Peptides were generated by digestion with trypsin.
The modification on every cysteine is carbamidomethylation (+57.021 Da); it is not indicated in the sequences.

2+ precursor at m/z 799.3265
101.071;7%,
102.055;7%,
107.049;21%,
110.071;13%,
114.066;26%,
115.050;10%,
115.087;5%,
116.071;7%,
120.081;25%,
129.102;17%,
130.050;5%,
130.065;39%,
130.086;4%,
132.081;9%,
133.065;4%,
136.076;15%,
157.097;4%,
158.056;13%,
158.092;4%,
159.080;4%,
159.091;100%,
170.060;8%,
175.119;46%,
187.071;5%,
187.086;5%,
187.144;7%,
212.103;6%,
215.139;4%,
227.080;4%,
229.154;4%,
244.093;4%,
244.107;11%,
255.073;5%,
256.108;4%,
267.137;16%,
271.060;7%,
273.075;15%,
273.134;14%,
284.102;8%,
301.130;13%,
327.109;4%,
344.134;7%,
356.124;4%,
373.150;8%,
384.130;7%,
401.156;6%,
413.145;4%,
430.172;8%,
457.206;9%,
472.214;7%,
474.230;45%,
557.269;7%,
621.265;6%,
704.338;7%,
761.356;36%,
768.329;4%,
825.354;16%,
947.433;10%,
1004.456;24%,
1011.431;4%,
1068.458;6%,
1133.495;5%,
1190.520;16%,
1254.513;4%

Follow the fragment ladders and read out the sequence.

The neutral mass of the precursor (m/z 799.3265, 2+) is 1596.638 Da.

y ladder (C-terminus first), start = water + proton (19.018):
y1 175.119: +156.101 = R
y 474.230: +299.111 = an unresolved gap
y 621.265: +147.035 = M(+15.99)
y 768.329: +147.064 = F
y 825.354: +57.025 = G
y 1011.431: +186.077 = W
y 1068.458: +57.027 = G
y 1254.513: +186.055 = maybe A + D, or E + G; order not shown
Between the last y ion and the whole peptide (MH+): 343.13 = an unresolved gap

b ions, from the N-terminus, starting at a proton (1.007):
b1 158.056: +157.049 = N with the terminal +43.01
b2 344.134: +186.078 = W
b3 401.156: +57.022 = G

b 401.156 plus y 1068.458 differs from the neutral mass plus two protons by 129.04 = E

From these steps alone: [Carbamyl]-NWGEGWGFM[Oxidation]<299.111>R.

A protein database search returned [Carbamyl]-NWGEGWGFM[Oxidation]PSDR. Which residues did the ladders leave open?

PSD weighs 299.112, for the gap of 299.111.
The whole peptide comes to 1596.642 Da, against 1596.638 measured.

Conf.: fairly high
Fragment ions:
imm E 102.06
imm F 120.08
b1 158.06
y1-NH3 158.09
imm W 159.09
y1 175.12
internal GEG 244.09
internal GWG 301.13
b2-NH3 327.11
b2 344.13
internal WGE 373.15
b3-NH3 384.13
b3 401.16
internal WGEG 430.17
y4-NH3 457.21
y4 474.23
y5-CH4SO 557.27
y5 621.27
y6-CH4SO 704.34
y7-CH4SO 761.36
y6 768.33
y7 825.35
y8-CH4SO 947.43
y9-CH4SO 1004.46
y8 1011.43
y9 1068.46
y10-CH4SO 1133.50
y11-CH4SO 1190.52
y11 1254.51